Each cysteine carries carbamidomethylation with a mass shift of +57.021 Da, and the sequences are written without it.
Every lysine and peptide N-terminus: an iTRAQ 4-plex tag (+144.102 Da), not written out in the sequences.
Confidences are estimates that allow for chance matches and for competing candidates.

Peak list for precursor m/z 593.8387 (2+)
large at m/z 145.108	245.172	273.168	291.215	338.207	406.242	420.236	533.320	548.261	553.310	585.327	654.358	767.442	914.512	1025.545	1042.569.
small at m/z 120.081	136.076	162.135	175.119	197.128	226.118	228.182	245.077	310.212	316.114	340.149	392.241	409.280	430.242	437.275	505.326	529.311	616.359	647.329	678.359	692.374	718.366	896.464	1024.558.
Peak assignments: y(1) +K 291.215, y(2) +D 406.242, y(3) +F 553.310, y(4) +T 654.358, y(5) +L 767.442, y(6) +F 914.512, b(1) +Q 273.168, b(2) +F 420.236, b(3) +L 533.320, b(6) +TFD 896.464, b(4)-H2O 616.359, a(1) 245.172, a(2) 392.241, a(3) 505.326, precursor-NH3^2 585.327, F immonium 120.081, tag ion 145.108
First choice: QFLTFDK
Estimated confidence: firm
Elemental formula: C51[13C]6H87N11[15N]2O14
Calculated mass: 1185.6637 Da
Precursor error: -0.8 ppm
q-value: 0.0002
Protein: EF-hand domain-containing protein 1 (Efhc1, Q9D9T8)
Location: 234-240
Protein's organism: Mus musculus
Observed mass: 1185.663 Da
Residues whose order the peaks leave open: none

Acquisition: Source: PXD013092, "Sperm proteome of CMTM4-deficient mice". Source organism: Mus musculus. Conditions of this sample: material: sperm; itraq mix: Cmtm4 knockout and wild type. enzyme=trypsin. Instrument for these spectra: Q Exactive.